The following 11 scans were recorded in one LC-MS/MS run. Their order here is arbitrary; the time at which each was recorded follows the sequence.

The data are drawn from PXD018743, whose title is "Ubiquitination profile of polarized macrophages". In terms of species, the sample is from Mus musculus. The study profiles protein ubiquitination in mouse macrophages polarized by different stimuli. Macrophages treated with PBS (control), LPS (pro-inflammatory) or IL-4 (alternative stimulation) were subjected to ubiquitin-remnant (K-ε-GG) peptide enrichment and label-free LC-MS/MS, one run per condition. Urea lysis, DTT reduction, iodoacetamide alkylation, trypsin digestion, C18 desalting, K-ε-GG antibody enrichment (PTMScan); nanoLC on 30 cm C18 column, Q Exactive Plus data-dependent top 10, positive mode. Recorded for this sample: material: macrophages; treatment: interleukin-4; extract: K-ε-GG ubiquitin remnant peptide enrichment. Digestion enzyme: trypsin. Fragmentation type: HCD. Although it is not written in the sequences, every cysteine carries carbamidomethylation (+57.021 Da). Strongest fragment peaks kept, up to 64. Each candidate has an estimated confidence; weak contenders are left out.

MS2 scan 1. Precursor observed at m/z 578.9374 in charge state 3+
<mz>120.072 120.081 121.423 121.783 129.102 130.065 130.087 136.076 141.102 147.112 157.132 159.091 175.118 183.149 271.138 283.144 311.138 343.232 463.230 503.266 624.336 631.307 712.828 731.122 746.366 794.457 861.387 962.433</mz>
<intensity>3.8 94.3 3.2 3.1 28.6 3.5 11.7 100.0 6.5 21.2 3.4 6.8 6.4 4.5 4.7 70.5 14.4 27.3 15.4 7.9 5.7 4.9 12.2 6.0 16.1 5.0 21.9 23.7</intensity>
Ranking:
1. FYYGK[GG]TDGWCPVK: 0.99
Assignments: 136.076 = imm. Y, 120.081 = imm. F, 283.144 = a2, 129.102 = y1-H2O, 343.232 = y3, 962.433 = y8, 861.387 = y7, 147.112 = y1, 746.366 = y6, 463.230 = YGK[GG] internal, 311.138 = b2, 712.828 = y11 2+, 130.087 = y1-NH3, 503.266 = y4, 159.091 = imm. W, 631.307 = y10 2+
Elution time: 51.7 minutes

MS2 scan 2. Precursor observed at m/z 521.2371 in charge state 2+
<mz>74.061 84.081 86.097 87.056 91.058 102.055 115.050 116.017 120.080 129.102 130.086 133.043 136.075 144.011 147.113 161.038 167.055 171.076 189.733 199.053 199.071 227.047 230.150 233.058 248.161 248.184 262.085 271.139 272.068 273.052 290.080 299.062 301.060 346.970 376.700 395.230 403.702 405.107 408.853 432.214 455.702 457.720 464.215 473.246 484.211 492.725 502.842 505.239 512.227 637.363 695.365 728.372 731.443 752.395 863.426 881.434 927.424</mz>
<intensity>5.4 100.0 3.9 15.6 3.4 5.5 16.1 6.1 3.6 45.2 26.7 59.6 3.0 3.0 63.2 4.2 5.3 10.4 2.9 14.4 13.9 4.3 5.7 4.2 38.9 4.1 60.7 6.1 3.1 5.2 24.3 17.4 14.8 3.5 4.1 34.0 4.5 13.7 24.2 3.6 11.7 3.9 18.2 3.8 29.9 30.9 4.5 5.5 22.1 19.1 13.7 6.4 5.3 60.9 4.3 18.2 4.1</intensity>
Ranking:
1. CEDK[GG]FTK: 0.99
Assignments: 84.081 = imm. K-NH3, 147.113 = y1, 752.395 = y5, 262.085 = a2, 133.043 = a1, 129.102 = y1-H2O, 248.161 = y2, 395.230 = y3, 130.086 = y1-NH3, 290.080 = b2, 512.227 = precursor-H2O 2+, 637.363 = y4, 881.434 = y6, 405.107 = b3, 230.150 = y2-H2O, 102.055 = imm. E, 505.239 = DK[GG]F internal, 74.061 = imm. T, 863.426 = y6-H2O, 376.700 = y5 2+, 432.214 = y6-H2O 2+, 120.080 = imm. F, 272.068 = b2-H2O
Elution time: 21.1 minutes

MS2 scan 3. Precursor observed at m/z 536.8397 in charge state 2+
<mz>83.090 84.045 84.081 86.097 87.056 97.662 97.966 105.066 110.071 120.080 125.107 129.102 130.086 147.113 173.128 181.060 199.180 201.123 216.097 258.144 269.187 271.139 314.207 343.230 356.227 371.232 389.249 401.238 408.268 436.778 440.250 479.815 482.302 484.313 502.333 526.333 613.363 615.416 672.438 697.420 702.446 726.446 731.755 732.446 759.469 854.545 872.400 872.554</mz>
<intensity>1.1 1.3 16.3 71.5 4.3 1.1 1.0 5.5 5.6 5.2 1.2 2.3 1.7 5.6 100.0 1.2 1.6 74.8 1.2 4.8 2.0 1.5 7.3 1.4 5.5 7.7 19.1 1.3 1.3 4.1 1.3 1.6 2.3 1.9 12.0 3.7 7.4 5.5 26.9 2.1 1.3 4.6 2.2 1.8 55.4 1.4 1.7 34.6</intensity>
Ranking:
1. SLLSGLLK[GG]K: 0.99
Assignments: 173.128 = a2, 201.123 = b2, 86.097 = imm. L/I, 759.469 = y6, 872.554 = y7, 672.438 = y5, 389.249 = y2, 84.081 = imm. K-NH3, 502.333 = y3, 371.232 = y6-H2O 2+, 314.207 = b3, 147.113 = y1, 615.416 = y4, 356.227 = LK[GG] internal, 258.144 = LSG internal, 436.778 = y7 2+, 526.333 = GLLK[GG] internal, 129.102 = y1-H2O, 484.313 = y8-H2O 2+, 130.086 = y1-NH3, 854.545 = y7-H2O, 440.250 = b5-H2O, 401.238 = b4
Elution time: 59.8 minutes

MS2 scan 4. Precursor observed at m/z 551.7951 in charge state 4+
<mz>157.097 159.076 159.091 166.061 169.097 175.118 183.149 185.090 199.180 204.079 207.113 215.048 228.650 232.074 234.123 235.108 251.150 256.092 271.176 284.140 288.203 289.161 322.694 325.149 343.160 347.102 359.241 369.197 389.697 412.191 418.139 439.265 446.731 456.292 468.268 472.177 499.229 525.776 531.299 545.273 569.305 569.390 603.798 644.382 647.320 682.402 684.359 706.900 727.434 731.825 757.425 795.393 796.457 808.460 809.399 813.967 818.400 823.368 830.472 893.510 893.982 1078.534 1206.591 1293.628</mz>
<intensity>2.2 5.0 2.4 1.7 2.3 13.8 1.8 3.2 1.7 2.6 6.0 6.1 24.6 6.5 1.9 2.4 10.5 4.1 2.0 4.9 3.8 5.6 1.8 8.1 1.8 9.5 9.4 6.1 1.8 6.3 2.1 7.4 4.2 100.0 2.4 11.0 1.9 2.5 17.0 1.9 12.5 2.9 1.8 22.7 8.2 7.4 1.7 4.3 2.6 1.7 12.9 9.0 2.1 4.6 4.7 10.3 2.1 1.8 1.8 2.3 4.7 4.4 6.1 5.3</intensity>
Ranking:
1. IHK[GG]TSNPWQSPSGTLPALR: 0.99
Assignments: 456.292 = y4, 228.650 = y4 2+, 175.118 = y1, 251.150 = b2, 359.241 = y3, 647.320 = b10 2+, 439.265 = y4-NH3, 1206.591 = b9, 289.161 = b4-NH3 2+, 1293.628 = b10, 159.076 = GT internal, 284.140 = PW internal, 809.399 = b14-H2O 2+, 1078.534 = b8, 446.731 = b7 2+, 288.203 = y2, 185.090 = SP internal, 727.434 = y7, 159.091 = imm. W, 169.097 = PA internal, 893.510 = y9-H2O, 157.097 = SP-CO internal, 818.400 = b14 2+, 796.457 = y8-H2O, 271.176 = y2-NH3, 499.229 = PWQS internal, 343.160 = PSGT internal, 389.697 = b6-NH3 2+, 603.798 = b9 2+
Elution time: 51.1 minutes

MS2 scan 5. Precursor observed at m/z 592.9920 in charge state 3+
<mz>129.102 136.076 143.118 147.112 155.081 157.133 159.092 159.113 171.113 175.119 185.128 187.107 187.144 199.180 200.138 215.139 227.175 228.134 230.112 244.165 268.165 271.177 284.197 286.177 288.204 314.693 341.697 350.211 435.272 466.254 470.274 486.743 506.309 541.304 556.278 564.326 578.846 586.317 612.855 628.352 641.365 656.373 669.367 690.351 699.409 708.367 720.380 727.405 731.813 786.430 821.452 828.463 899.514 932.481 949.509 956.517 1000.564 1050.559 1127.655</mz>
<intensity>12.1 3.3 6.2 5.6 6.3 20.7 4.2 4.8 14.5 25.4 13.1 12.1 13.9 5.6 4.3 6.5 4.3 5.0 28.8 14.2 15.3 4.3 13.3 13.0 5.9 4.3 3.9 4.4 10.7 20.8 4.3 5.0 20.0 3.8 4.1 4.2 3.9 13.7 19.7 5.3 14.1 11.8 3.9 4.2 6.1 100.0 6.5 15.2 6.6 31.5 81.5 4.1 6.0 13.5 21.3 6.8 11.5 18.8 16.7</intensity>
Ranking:
1. VSK[GG]NLATQLDSAFIR: 0.99
Assignments: 708.367 = y6, 821.452 = y7, 230.112 = TQ internal, 175.119 = y1, 949.509 = y8, 466.254 = y8-H2O 2+, 157.133 = LA-CO internal, 506.309 = y4, 1050.559 = y9, 268.165 = LAT-H2O internal, 727.405 = b6, 932.481 = y8-NH3, 185.128 = LA internal, 286.177 = LAT internal, 187.107 = b2, 656.373 = b5, 435.272 = y3, 956.517 = b8, 288.204 = y2, 228.134 = NL internal, 159.113 = a2, 470.274 = K[GG]NL internal, 271.177 = y2-NH3, 200.138 = NL-CO internal, 690.351 = y6-H2O, 828.463 = b7
Elution time: 63.1 minutes

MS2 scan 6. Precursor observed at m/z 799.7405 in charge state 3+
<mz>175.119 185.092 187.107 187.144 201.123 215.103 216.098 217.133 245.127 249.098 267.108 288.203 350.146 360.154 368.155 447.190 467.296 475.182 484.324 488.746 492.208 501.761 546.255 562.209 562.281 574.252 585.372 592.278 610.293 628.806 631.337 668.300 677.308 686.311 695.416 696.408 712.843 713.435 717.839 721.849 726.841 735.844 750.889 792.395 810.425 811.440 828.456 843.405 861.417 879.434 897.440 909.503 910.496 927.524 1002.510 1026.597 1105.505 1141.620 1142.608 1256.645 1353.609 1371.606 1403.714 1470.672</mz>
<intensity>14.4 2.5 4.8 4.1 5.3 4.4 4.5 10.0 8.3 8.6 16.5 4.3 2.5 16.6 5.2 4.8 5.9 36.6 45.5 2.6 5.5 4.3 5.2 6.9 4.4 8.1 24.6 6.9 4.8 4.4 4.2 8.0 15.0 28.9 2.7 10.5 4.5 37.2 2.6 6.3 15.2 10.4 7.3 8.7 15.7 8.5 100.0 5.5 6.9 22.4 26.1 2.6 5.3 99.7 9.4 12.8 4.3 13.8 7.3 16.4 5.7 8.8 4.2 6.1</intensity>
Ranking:
1. EHTK[GG]SLSPFDDVVDQTPVIR: 0.99
Assignments: 828.456 = y7, 927.524 = y8, 484.324 = y4, 713.435 = y6, 475.182 = PFDD internal, 686.311 = b11 2+, 897.440 = b7, 585.372 = y5, 879.434 = b7-H2O, 360.154 = PFD internal, 267.108 = b2, 1256.645 = y11, 726.841 = b12-H2O 2+, 677.308 = b11-H2O 2+, 175.119 = y1, 1141.620 = y10, 1026.597 = y9, 696.408 = y6-NH3, 735.844 = b12 2+, 217.133 = PF-CO internal, 1371.606 = b11, 792.395 = b6-H2O, 249.098 = b2-H2O, 245.127 = PF internal, 574.252 = PFDDV internal, 750.889 = y13 2+, 592.278 = b4-H2O, 1470.672 = b12, 467.296 = y4-NH3, 1353.609 = b11-H2O, 201.123 = SL internal, 910.496 = y8-NH3, 368.155 = b3, 610.293 = b4, 447.190 = SPFD internal, 187.107 = DV-CO internal, 215.103 = DV internal, 562.281 = b9-H2O 2+, 288.203 = y2, 1403.714 = y12, 695.416 = y6-H2O, 488.746 = b8-H2O 2+, 350.146 = b3-H2O, 185.092 = SP internal
Elution time: 60.2 minutes

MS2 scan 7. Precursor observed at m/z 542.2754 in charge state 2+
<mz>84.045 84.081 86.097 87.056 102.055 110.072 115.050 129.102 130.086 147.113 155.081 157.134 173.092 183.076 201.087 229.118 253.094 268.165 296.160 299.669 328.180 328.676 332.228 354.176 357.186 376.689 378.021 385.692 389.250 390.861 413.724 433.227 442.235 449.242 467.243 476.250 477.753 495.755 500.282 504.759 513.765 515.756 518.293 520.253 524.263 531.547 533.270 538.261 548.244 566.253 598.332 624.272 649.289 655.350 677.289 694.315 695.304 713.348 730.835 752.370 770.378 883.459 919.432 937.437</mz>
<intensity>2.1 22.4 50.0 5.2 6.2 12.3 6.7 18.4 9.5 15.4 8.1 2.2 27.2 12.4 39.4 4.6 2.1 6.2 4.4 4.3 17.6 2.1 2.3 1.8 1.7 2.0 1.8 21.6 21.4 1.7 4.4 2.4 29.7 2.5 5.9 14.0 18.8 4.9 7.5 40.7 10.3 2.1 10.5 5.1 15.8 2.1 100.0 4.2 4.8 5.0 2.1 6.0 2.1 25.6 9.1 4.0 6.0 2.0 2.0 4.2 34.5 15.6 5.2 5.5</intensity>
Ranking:
1. EAIDHEK[GG]K: 0.99
Assignments: 533.270 = precursor-H2O 2+, 86.097 = imm. L/I, 201.087 = b2, 770.378 = y5, 442.235 = y6 2+, 173.092 = a2, 655.350 = y4, 84.081 = imm. K-NH3, 385.692 = y5 2+, 389.250 = y2, 477.753 = y7 2+, 129.102 = y1-H2O, 328.180 = y4 2+, 883.459 = y6, 147.113 = y1, 183.076 = b2-H2O, 110.072 = imm. H, 518.293 = y3, 130.086 = y1-NH3, 677.289 = b6-H2O, 500.282 = y3-H2O, 102.055 = a1, 624.272 = DHEK[GG] internal, 695.304 = b6, 937.437 = b7, 919.432 = b7-H2O, 566.253 = b5, 548.244 = b5-H2O, 229.118 = ID internal, 296.160 = b3-H2O, 538.261 = a5, 752.370 = y5-H2O, 433.227 = y6-H2O 2+, 84.045 = imm. E-H2O, 253.094 = DH internal, 376.689 = y5-H2O 2+
Elution time: 15.4 minutes

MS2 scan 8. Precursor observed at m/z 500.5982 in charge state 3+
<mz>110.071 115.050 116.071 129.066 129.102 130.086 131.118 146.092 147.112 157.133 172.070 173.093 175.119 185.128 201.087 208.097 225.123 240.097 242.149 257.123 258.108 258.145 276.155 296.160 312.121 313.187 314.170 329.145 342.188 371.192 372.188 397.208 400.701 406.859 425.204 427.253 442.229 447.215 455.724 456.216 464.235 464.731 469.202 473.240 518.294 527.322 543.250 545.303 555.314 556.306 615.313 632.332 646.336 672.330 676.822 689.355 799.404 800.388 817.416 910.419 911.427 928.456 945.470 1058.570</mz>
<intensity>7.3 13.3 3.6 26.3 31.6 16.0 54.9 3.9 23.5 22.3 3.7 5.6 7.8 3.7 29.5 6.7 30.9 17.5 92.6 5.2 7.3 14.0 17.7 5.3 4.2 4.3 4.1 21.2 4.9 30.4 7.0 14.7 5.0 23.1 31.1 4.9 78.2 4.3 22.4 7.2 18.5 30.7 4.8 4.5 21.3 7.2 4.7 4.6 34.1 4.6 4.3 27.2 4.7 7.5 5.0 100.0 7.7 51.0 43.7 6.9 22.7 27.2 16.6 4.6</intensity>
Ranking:
1. LQEAIQQGNK[GG]EK: 0.99
Assignments: 689.355 = y5, 242.149 = b2, 442.229 = b4, 800.388 = y6-NH3, 817.416 = y6, 555.314 = b5, 129.102 = y1-H2O, 425.204 = b4-NH3, 225.123 = b2-NH3, 464.731 = y7-NH3 2+, 371.192 = b3, 201.087 = EA internal, 632.332 = y4, 928.456 = y7-NH3, 147.112 = y1, 157.133 = AI-CO internal, 518.294 = y3, 329.145 = QEA internal, 464.235 = y7-H2O 2+, 276.155 = y2, 240.097 = QE-H2O internal, 945.470 = y7, 130.086 = y1-NH3, 258.145 = y2-H2O, 799.404 = y6-H2O, 672.330 = y5-NH3, 258.108 = QE internal, 527.322 = a5, 372.188 = K[GG]E internal, 173.093 = EA-CO internal, 296.160 = EAI-H2O internal, 257.123 = QQ internal, 400.701 = y6-NH3 2+, 543.250 = GNK[GG]E internal, 1058.570 = y8, 473.240 = y7 2+, 615.313 = y4-NH3, 313.187 = AIQ internal, 314.170 = EAI internal, 172.070 = GN internal, 185.128 = AI internal
Elution time: 23.1 minutes

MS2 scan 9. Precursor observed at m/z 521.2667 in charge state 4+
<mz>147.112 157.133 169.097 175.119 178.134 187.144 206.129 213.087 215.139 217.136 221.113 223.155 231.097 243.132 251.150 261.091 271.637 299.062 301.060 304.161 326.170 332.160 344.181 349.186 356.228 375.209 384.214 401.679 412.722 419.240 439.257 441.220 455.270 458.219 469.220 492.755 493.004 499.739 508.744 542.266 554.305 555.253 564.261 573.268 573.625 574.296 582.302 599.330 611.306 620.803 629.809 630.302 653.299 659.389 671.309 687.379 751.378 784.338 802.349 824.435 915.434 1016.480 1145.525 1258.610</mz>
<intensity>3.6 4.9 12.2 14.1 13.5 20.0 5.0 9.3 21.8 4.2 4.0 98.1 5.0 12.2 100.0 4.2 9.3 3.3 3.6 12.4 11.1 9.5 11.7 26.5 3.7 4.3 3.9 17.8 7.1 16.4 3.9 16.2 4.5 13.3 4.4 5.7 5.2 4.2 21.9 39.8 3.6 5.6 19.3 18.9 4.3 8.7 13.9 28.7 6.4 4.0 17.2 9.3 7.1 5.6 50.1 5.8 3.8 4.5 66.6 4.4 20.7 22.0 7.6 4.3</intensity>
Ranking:
1. HIPAYK[GG]LETLMETHER: 0.99
Assignments: 251.150 = b2, 223.155 = a2, 802.349 = y6, 671.309 = y5, 542.266 = y4, 1016.480 = y8, 508.744 = y8 2+, 215.139 = TL internal, 915.434 = y7, 187.144 = TL-CO internal, 564.261 = y9-H2O 2+, 573.268 = y9 2+, 401.679 = y6 2+, 629.809 = y10 2+, 419.240 = b4, 441.220 = y3, 175.119 = y1, 582.302 = b5, 458.219 = y7 2+, 304.161 = y2, 243.132 = LE internal, 169.097 = PA internal, 344.181 = LET internal, 326.170 = LET-H2O internal, 332.160 = PAY internal, 271.637 = y4 2+, 213.087 = ET-H2O internal, 574.296 = PAYK[GG] internal, 1145.525 = y9, 412.722 = b6 2+, 653.299 = y5-H2O, 611.306 = y14 3+, 687.379 = PAYK[GG]L internal, 231.097 = ET internal, 784.338 = y6-H2O, 824.435 = b6, 1258.610 = y10, 499.739 = y8-H2O 2+, 261.091 = ME internal, 620.803 = y10-H2O 2+, 221.113 = y3 2+, 356.228 = K[GG]L internal, 554.305 = a5
Elution time: 52.8 minutes

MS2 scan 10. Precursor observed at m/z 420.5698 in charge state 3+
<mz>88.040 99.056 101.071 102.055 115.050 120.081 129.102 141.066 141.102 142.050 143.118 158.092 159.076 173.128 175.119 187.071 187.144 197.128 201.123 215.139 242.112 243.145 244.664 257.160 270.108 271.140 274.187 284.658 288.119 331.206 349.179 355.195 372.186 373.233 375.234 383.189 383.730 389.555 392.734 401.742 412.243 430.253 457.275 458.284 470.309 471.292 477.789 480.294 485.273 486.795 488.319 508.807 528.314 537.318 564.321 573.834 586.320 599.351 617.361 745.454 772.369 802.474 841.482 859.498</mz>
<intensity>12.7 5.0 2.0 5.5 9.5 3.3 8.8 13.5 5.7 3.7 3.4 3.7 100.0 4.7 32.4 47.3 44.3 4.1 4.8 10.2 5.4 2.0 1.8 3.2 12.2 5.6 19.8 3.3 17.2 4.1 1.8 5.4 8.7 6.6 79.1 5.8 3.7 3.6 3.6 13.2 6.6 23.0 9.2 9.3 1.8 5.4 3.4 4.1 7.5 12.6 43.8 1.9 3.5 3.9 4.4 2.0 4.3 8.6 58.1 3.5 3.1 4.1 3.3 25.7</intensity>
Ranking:
1. DATLK[GG]ELTVR: 0.99
Assignments: 159.076 = a2, 375.234 = y3, 617.361 = y5, 187.071 = b2, 187.144 = TL-CO internal, 488.319 = y4, 175.119 = y1, 859.498 = y6, 430.253 = y6 2+, 274.187 = y2, 288.119 = b3, 88.040 = a1, 486.795 = y7 2+, 270.108 = b3-H2O, 215.139 = TL internal, 457.275 = TLK[GG] internal, 372.186 = K[GG]E internal, 599.351 = y5-H2O, 485.273 = LK[GG]E internal, 383.189 = b4-H2O, 102.055 = imm. E, 471.292 = y4-NH3, 201.123 = TV internal, 173.128 = TV-CO internal, 564.321 = y9-NH3 2+, 586.320 = TLK[GG]E internal, 197.128 = TL-H2O internal, 537.318 = y8 2+, 158.092 = y1-NH3, 528.314 = y8-H2O 2+, 477.789 = y7-H2O 2+, 841.482 = y6-H2O, 257.160 = y2-NH3, 470.309 = y4-H2O, 244.664 = y4 2+
Elution time: 46.3 minutes

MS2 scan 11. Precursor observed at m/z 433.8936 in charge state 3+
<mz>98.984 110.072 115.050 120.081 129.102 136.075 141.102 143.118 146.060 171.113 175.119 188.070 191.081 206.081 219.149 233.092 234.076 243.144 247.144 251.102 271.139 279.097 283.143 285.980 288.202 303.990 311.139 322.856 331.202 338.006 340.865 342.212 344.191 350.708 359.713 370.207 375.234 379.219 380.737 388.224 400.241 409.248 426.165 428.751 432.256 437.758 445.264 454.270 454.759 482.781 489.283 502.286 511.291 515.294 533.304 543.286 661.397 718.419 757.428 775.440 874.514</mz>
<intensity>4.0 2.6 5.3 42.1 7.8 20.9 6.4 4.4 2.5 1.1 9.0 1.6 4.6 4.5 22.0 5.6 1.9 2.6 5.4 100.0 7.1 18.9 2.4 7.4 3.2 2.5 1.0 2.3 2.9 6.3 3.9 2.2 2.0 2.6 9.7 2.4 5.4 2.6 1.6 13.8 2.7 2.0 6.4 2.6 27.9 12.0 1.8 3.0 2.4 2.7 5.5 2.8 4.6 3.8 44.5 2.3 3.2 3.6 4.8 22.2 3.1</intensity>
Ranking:
1. DYFVK[GG]TGSIR: 0.99
Assignments: 251.102 = a2, 533.304 = y5, 120.081 = imm. F, 432.256 = y4, 775.440 = y6, 219.149 = FV-CO internal, 136.075 = imm. Y, 279.097 = b2, 388.224 = y6 2+, 437.758 = y7 2+, 175.119 = y1, 426.165 = b3, 489.283 = FVK[GG] internal, 247.144 = FV internal, 375.234 = y3, 757.428 = y6-H2O, 511.291 = y8 2+, 515.294 = y5-H2O, 288.202 = y2, 874.514 = y7, 502.286 = y8-H2O 2+, 428.751 = y7-H2O 2+, 379.219 = y6-H2O 2+, 283.143 = YF-CO internal, 342.212 = VK[GG] internal, 344.191 = K[GG]T internal, 311.139 = YF internal
Elution time: 44.2 minutes